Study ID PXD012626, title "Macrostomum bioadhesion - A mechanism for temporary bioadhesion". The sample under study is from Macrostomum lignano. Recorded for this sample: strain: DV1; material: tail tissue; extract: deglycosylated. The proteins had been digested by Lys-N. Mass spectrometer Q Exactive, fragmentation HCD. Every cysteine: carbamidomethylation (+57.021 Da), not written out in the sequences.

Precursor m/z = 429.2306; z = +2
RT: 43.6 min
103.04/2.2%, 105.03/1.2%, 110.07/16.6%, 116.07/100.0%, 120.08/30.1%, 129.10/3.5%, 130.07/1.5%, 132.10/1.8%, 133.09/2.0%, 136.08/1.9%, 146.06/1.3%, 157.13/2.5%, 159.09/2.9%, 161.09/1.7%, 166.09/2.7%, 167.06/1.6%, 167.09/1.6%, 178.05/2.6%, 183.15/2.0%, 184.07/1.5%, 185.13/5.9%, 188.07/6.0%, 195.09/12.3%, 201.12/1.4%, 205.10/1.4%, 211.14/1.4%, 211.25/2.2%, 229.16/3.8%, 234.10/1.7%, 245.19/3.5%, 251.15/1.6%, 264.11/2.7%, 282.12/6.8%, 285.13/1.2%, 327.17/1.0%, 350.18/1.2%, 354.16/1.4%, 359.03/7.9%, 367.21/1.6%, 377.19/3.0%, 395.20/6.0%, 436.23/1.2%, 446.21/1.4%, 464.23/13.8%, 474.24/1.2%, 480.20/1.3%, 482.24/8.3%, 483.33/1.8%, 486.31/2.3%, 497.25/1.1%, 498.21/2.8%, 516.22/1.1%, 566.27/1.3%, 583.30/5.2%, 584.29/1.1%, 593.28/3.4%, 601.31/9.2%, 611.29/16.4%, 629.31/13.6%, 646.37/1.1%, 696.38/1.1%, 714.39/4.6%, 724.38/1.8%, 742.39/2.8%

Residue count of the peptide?
The peptide is 8 residues long.

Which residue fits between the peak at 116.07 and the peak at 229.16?
That is a gap of 113.09, so it matches leucine or isoleucine (L/I) (residue mass 113.08).

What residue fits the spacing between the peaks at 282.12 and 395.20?
Measured gap 113.08 versus residue mass 113.08: a match to leucine or isoleucine (L/I).

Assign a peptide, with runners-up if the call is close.
HGSLSFLP
Confidence in the match: secure, 99%

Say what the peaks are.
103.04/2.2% ?, 105.03/1.2% ?, 110.07/16.6% imm. H, 116.07/100.0% y1, 120.08/30.1% imm. F, 129.10/3.5% ?, 130.07/1.5% ?, 132.10/1.8% ?, 133.09/2.0% ?, 136.08/1.9% ?, 146.06/1.3% ?, 157.13/2.5% ?, 159.09/2.9% ?, 161.09/1.7% ?, 166.09/2.7% ?, 167.06/1.6% ?, 167.09/1.6% a2, 178.05/2.6% ?, 183.15/2.0% ?, 184.07/1.5% ?, 185.13/5.9% ?, 188.07/6.0% ?, 195.09/12.3% b2, 201.12/1.4% internal SL, 205.10/1.4% ?, 211.14/1.4% y2-H2O, 211.25/2.2% ?, 229.16/3.8% y2, 234.10/1.7% ?, 245.19/3.5% ?, 251.15/1.6% ?, 264.11/2.7% b3-H2O, 282.12/6.8% b3, 285.13/1.2% ?, 327.17/1.0% ?, 350.18/1.2% ?, 354.16/1.4% ?, 359.03/7.9% ?, 367.21/1.6% a4, 377.19/3.0% b4-H2O, 395.20/6.0% b4, 436.23/1.2% ?, 446.21/1.4% ?, 464.23/13.8% b5-H2O, 474.24/1.2% ?, 480.20/1.3% ?, 482.24/8.3% b5, 483.33/1.8% ?, 486.31/2.3% ?, 497.25/1.1% ?, 498.21/2.8% ?, 516.22/1.1% ?, 566.27/1.3% ?, 583.30/5.2% ?, 584.29/1.1% ?, 593.28/3.4% ?, 601.31/9.2% a6, 611.29/16.4% b6-H2O, 629.31/13.6% b6, 646.37/1.1% ?, 696.38/1.1% ?, 714.39/4.6% a7, 724.38/1.8% b7-H2O, 742.39/2.8% b7

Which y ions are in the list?
y1 and y2.

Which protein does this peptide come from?
60S ribosomal protein L3 (A0A1I8I8V1), residues 607 to 614 (not unique: other genes encoding it, 6).

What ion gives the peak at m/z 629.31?
The ion b6 accounts for m/z 629.31: the first 6 residues (HGSLSF), charge 1+.

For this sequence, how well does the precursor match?
With a calculated m/z of 429.2294, the error comes to +2.7 ppm.